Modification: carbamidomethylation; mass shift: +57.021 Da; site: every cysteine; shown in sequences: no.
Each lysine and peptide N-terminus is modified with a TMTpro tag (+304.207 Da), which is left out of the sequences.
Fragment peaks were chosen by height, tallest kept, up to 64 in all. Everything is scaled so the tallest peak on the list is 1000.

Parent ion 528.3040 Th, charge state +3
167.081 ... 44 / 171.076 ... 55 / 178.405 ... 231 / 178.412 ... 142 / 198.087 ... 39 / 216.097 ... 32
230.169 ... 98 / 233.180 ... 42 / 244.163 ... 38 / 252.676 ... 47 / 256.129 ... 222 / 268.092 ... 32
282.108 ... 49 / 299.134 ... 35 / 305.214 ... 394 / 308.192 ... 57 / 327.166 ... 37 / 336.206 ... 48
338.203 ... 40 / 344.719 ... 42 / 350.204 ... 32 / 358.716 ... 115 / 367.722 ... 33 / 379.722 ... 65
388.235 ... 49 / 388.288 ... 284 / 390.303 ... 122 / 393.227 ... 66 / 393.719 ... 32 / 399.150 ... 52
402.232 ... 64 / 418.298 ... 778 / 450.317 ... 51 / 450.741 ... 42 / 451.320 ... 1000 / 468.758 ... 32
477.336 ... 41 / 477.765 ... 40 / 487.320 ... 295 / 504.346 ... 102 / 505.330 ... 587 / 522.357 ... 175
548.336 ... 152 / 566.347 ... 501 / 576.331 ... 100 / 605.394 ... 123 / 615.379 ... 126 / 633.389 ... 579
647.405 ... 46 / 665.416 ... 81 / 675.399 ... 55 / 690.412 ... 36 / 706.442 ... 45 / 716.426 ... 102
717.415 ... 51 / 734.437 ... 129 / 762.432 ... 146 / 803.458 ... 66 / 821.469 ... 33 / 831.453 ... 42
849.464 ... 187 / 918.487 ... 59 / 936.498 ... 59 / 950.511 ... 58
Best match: WRSSSSHK
Probability: 0.60
Not ruled out: other (0.40)
Precursor neutral mass: 1581.890 Da
Ions assigned:
* 451.320 = y(1)
* 675.399 = y(3)
* 338.203 = y(3) 2+
* 762.432 = y(4)
* 849.464 = y(5)
* 936.498 = y(6)
* 468.758 = y(6) 2+
* 647.405 = b(2)
* 734.437 = b(3)
* 367.722 = b(3) 2+
* 821.469 = b(4)
* 831.453 = y(5)-H2O
* 918.487 = y(6)-H2O
* 716.426 = b(3)-H2O
* 358.716 = b(3)-H2O 2+
* 803.458 = b(4)-H2O
* 402.232 = b(4)-H2O 2+
* 706.442 = a(3)
* 305.214 = intact tag

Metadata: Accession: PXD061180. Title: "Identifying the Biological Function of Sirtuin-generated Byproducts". Organism(s): Homo sapiens. Sample conditions: strain: HCT116; material: cell lysate; extract: soluble fraction after 48-58 °C heat gradient; multiplexed treatments: water control, O-acetyl-ADP-ribose, ADP-ribose, nicotinamide, NAD, AMP (1 mM each). Peptides were generated by digestion with trypsin. The measurements used Orbitrap Fusion Lumos as the mass spectrometer and HCD for fragmentation.